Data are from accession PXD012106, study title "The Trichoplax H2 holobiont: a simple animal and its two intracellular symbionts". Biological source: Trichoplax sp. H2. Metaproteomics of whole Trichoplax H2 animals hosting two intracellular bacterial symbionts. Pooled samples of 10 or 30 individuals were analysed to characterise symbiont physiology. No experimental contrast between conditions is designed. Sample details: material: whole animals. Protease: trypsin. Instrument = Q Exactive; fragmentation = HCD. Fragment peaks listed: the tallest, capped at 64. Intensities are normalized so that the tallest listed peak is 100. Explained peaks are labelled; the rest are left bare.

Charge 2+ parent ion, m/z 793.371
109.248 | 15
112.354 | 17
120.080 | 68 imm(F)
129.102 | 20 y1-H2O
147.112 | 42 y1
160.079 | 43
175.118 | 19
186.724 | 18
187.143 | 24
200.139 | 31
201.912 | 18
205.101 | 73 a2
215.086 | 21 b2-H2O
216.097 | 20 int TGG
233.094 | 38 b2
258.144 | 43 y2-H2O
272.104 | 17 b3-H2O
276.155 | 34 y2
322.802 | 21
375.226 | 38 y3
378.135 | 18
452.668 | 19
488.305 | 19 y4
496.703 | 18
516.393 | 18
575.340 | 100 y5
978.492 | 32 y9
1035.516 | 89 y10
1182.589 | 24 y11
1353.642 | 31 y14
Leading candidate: MTGGGFGGC(cam)SVSLVEK
Confidence: secure
Chemical formula: C66H108N18O23S2
Calculated monoisotopic mass: 1584.7276 Da
Intensity explained: 72%
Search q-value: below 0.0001